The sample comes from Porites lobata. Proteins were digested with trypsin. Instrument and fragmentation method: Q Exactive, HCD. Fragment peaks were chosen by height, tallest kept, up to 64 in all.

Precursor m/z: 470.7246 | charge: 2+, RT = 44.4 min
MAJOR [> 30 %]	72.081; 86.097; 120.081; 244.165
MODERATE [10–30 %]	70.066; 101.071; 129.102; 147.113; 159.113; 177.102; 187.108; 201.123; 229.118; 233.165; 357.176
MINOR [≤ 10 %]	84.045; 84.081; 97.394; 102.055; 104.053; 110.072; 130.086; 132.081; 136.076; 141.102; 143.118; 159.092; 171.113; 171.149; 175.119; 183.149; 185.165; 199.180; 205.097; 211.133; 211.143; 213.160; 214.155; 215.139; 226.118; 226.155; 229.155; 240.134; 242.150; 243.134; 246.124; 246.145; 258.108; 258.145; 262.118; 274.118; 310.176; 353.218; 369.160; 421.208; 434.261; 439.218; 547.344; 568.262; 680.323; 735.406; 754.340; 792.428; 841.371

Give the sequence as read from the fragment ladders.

The precursor at m/z 470.7246, charge 2+, has a neutral mass of 939.435 Da.

y ladder from the C-terminus, baseline water + proton = 19.018:
y1 147.113: +128.095 = K
y2 310.176: +163.063 = Y
y3 439.218: +129.042 = E
y4 568.262: +129.044 = E
y5 754.340: +186.078 = W
y6 841.371: +87.031 = S
Difference between MH+ and the last y ion: 99.07 = V

Spectrum assigned to VSWEEYK (calc. 939.434 Da).

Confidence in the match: very high, 99%
Identified fragments: 147.113 is y1 | 310.176 is y2 | 439.218 is y3 | 568.262 is y4 | 754.340 is y5 | 841.371 is y6 | 187.108 is b2 | 129.102 is y1-H2O | 130.086 is y1-NH3 | 421.208 is y3-H2O | 369.160 is y5-NH3 2+ | 159.113 is a2 | 72.081 is Imm-V | 84.045 is Imm-E-H2O | 84.081 is Imm-K-NH3 | 102.055 is Imm-E | 136.076 is Imm-Y | 159.092 is Imm-W